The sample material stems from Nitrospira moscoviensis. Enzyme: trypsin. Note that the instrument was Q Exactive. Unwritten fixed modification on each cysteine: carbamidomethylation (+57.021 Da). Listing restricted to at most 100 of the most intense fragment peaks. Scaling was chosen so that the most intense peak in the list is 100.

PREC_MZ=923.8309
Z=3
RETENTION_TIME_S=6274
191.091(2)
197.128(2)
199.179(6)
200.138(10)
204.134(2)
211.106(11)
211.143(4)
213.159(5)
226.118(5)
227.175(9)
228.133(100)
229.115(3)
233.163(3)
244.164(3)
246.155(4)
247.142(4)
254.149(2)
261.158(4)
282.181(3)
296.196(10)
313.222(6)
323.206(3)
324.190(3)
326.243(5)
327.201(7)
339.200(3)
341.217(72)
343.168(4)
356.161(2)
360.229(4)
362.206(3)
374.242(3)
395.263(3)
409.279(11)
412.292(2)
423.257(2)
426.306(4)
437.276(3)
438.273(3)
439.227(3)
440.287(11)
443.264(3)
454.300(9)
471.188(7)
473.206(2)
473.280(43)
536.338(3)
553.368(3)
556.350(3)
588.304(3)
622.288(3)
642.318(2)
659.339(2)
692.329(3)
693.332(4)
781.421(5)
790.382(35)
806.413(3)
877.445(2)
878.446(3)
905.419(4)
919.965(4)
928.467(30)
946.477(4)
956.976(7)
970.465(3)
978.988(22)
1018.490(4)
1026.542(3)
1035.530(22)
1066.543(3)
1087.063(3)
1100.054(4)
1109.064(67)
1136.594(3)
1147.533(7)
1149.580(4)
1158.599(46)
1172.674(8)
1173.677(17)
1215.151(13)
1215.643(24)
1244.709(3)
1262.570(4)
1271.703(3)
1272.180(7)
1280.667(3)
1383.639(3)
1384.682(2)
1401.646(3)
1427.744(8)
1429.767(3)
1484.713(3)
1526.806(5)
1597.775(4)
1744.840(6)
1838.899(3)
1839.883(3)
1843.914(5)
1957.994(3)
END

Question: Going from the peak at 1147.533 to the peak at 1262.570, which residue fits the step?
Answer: The difference is 115.037, which corresponds to aspartate (D), residue mass 115.027.

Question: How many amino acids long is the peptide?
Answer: The peptide has 24 residues.

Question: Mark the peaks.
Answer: y2+ +AR (246.155), y4+ +LN (473.280), y5+ +D (588.304), y6+ +A (659.339), y7+ +M (790.382), y9+ +ID (1018.490), y10+ +E (1147.533), y11+ +D (1262.570), y16++ (928.467), y17++ +T (978.988), y18++ +L (1035.530), y19++ +F (1109.064), y20++ +V (1158.599), y21++ +L (1215.151), b2+ +LN (228.133), b3+ +L (341.217), b4+ +L (454.300), b5+ +V (553.368), y3-NH3+ (343.168), y6-NH3+ (642.318), y12-NH3+ (1401.646), y16-NH3+ (1838.899), y19-H2O++ (1100.054), b2-NH3+ (211.106), b3-H2O+ (323.206), b3-NH3+ (324.190), b4-NH3+ (437.276), b5-NH3+ (536.338), a2+ (200.138), a3+ (313.222), a4+ (426.306), internal LL-CO (199.179), internal LV (213.159), internal PQ (226.118), internal LL (227.175), internal ID (229.115), internal FL-CO (233.163), internal VF (247.142), internal FL (261.158), internal LLV (326.243), internal PQL (339.200), internal LVF (360.229), internal FLT (362.206), internal NLLV (440.287), y21++ M+1 (1215.643)

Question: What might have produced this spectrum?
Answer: LNLLVFLTPQLVRDEIDMADLNAR
Estimated probability: 0.99

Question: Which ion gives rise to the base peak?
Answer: m/z 228.133 represents b2+, namely the first 2 residues (LN), charge 1+.